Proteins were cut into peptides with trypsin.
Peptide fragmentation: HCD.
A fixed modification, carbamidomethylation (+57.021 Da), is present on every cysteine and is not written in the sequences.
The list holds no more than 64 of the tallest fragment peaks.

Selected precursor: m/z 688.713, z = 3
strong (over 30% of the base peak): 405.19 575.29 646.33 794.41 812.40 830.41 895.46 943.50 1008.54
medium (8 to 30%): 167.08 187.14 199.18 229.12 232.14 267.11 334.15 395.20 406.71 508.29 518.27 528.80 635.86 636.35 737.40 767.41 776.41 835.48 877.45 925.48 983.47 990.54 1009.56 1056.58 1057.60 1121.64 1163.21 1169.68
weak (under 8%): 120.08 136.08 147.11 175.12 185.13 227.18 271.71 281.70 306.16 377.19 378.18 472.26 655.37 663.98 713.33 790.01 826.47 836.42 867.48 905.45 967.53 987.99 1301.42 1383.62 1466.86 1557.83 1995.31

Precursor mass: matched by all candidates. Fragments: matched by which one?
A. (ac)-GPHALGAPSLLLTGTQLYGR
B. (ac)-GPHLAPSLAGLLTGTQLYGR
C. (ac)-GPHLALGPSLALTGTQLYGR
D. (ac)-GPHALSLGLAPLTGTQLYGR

Candidate A. Matched ions (b and y): 23 for A, 19 for B, 16 for C and 17 for D.

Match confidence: 99%
Annotation:
ion	m/z
b7	646.33
y8	895.46
y7	794.41
b9	830.41
b9-H2O	812.40
y9	1008.54
b10	943.50
b4	405.19
b6	575.29
b5	518.27
b10-H2O	925.48
b3	334.15
y8-H2O	877.45
y6	737.40
b11	1056.58
b13++	635.86
y9-H2O	990.54
y3	395.20
int. LL-CO	199.18
b9-H2O++	406.71
y10	1121.64
y5	636.35
y4	508.29
y7-H2O	776.41
y2	232.14
b17++	835.48
b12	1169.68
b11++	528.80
y1	175.12
b17-H2O++	826.47
y3-NH3	378.18
immonium Y	136.08
y3-H2O	377.19
b10++	472.26
int. AL	185.13
b14-H2O++	655.37
int. LL	227.18
a3	306.16